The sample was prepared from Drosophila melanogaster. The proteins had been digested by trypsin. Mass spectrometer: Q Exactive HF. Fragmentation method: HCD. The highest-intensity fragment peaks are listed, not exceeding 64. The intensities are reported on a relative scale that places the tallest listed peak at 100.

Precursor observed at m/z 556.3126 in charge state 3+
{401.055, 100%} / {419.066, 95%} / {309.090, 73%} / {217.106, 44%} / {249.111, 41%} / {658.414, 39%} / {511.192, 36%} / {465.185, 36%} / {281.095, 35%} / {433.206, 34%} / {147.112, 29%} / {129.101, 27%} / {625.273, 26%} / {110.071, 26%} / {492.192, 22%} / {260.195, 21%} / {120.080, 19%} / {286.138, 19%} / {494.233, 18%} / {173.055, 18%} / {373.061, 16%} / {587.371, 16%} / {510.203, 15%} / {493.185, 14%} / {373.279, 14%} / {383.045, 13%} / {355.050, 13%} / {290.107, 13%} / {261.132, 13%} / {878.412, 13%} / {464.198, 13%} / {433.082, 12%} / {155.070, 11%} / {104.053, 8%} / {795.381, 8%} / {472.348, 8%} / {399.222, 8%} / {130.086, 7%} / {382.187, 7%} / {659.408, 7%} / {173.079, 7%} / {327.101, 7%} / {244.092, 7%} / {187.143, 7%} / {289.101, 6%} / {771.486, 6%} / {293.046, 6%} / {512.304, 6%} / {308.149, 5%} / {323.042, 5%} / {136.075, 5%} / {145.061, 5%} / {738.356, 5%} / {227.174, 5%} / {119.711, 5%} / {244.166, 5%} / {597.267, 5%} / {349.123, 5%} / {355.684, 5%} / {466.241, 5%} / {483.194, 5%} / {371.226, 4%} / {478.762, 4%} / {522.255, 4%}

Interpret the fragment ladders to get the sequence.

The precursor sits at m/z 556.3126 with charge 3+, so the neutral mass is 1665.916 Da.

Reading from the C-terminal end, the y series starts at water plus a proton (19.018):
y1 147.112: +128.094 = K
y2 260.195: +113.083 = L/I
y3 373.279: +113.084 = L/I
y4 472.348: +99.069 = V
y5 587.371: +115.023 = D
y6 658.414: +71.043 = A
Remaining mass between the last y ion and MH+: 1008.51 = an open gap

From a start of one proton (1.007), the b ions read from the N-terminal end:
b2 173.055: +172.048 = a gap that fits D + G (order open)
b3 244.092: +71.037 = A
b5 494.233: +250.141 = a gap that fits H + L/I (order open)
b6 625.273: +131.040 = M
b7 738.356: +113.083 = L/I
b8 795.381: +57.025 = G

Across the two ladders, b 795.381 to the complement of y 658.414: 214.14 = a gap that fits L/I + T (order open)

From these steps alone: [172.048 Da]A[250.141 Da]MLG[214.14 Da]ADVLLK. L = Leu or Ile.

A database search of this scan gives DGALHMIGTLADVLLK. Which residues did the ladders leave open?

- DG: calculated 172.048, observed 172.048
- LH: calculated 250.143, observed 250.141
- TL: calculated 214.132, observed 214.14
Calculated mass 1665.912 Da; observed 1665.916 Da.

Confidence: secure, 99%
Annotation: M immonium 104.053 | H immonium 110.071 | y1-H2O 129.101 | y1-NH3 130.086 | a2 145.061 | y1 147.112 | b2 173.055 | y3²⁺ 187.143 | b3 244.092 | y2 260.195 | int ADV 286.138 | y3 373.279 | int LHM 382.187 | int LADV 399.222 | a5 466.241 | y4 472.348 | b5 494.233 | y5 587.371 | b6 625.273 | y6 658.414 | b7 738.356 | b8 795.381 | b9-H2O 878.412